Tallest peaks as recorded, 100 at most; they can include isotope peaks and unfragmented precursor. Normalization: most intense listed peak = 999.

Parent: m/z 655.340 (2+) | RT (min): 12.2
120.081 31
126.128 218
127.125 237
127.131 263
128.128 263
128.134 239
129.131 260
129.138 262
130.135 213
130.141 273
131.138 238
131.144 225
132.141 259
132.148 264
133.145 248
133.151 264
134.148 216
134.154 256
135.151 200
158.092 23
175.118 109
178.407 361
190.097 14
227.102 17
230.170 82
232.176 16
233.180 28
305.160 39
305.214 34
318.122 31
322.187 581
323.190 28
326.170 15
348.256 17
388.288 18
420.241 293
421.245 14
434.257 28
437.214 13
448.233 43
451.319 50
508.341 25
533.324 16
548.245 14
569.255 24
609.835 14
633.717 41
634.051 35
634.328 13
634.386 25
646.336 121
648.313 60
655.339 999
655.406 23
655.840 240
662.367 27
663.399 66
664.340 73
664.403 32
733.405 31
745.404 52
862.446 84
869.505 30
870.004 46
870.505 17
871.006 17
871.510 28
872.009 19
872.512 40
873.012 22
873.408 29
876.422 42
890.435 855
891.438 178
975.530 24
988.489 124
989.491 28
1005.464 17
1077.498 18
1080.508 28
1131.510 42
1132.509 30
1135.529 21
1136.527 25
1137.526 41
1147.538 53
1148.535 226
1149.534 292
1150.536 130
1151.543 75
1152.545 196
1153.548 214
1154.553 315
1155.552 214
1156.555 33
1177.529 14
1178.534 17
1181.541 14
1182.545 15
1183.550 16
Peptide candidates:
1. [TMTpro]-DPEVQDFR (0.99)
Modified residues: a TMTpro tag on the N-terminus
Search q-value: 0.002
Species: Homo sapiens
Measured neutral mass: 1308.665 Da
Stretches of unproven order: P2-E3
Peak labels: 120.081 imm(F), 126.128 reporter ion, 127.125 reporter ion, 127.131 reporter ion, 128.128 reporter ion, 128.134 reporter ion, 129.131 reporter ion, 129.138 reporter ion, 130.135 reporter ion, 130.141 reporter ion, 131.138 reporter ion, 131.144 reporter ion, 132.141 reporter ion, 132.148 reporter ion, 133.145 reporter ion, 133.151 reporter ion, 134.148 reporter ion, 134.154 reporter ion, 135.151 reporter ion, 158.092 y_1-NH3, 175.118 y_1, 227.102 PE internal, 305.160 y_2-NH3, 305.214 whole tag, 322.187 y_2, 323.190 y_2 M+1, 326.170 PEV internal, 420.241 b_1, 421.245 b_1 M+1, 437.214 y_3, 548.245 y_4-NH3, 569.255 PEVQD internal, 646.336 b_3, 655.339 precursor²⁺, 655.840 precursor²⁺ M+1, 664.340 y_5, 745.404 b_4, 873.408 y_7-NH3, 890.435 y_7, 891.438 y_7 M+1, 988.489 b_6, 989.491 b_6 M+1

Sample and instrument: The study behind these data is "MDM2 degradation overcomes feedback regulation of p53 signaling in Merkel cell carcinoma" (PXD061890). The sample was obtained from Homo sapiens. The peptides result from digestion with trypsin. The measurements used Orbitrap Fusion Lumos as the mass spectrometer and HCD for fragmentation.